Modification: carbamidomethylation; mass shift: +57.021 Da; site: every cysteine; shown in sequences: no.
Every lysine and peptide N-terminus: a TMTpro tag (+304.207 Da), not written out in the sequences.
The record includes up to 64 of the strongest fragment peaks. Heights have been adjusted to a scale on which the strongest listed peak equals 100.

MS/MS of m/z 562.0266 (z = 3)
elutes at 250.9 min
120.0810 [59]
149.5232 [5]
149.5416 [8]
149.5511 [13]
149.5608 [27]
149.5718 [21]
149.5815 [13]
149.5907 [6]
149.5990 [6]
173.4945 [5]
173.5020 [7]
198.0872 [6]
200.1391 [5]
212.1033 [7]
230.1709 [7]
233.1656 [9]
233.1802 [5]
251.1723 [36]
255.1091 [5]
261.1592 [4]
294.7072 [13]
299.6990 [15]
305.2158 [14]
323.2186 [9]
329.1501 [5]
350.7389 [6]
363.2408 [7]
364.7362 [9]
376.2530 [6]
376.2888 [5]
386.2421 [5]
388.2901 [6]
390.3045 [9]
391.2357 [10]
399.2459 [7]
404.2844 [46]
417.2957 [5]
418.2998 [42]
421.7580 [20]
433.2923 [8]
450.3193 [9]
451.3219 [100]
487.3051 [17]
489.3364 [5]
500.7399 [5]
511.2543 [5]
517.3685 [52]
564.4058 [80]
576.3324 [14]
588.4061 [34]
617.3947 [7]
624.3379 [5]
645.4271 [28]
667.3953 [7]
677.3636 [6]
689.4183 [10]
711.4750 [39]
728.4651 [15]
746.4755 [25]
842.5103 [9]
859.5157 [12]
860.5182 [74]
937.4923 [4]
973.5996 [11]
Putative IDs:
  IVAGTNLFIK (99%)
Chemical formula: C67[13C]14H136N14[15N]4O19
Monoisotopic mass: 1683.0580 Da
Precursor mass error: -0.0 ppm
Matched intensity: 56%
Cleavages seen: 9 of 9
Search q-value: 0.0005
From protein: Cystatin-B (Cstb, Q62426)
Residues: 47-56
Species: Mus musculus
Termini: one end was not made by the enzyme
Order taken from the database: none
Annotation: 120.08 is imm F; 233.17 is internal LF-CO; 261.16 is internal LF; 305.22 is intact tag; 390.30 is a1; 418.30 is b1; 451.32 is y1; 517.37 is b2; 564.41 is y2; 588.41 is b3; 645.43 is b4; 711.48 is y3; 728.47 is b5-H2O; 746.48 is b5; 842.51 is b6-H2O; 860.52 is b6; 973.60 is b7

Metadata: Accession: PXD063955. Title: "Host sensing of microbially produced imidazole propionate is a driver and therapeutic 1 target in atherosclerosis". organism=Mus musculus. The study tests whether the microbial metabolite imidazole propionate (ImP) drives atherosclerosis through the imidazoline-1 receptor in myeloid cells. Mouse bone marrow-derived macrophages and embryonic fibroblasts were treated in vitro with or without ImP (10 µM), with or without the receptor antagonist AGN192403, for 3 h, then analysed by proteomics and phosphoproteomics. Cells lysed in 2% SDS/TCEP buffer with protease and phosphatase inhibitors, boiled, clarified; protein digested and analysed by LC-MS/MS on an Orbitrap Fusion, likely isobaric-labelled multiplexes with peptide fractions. Peptides were generated by digestion with trypsin. Instrument = Orbitrap Fusion; fragmentation = HCD.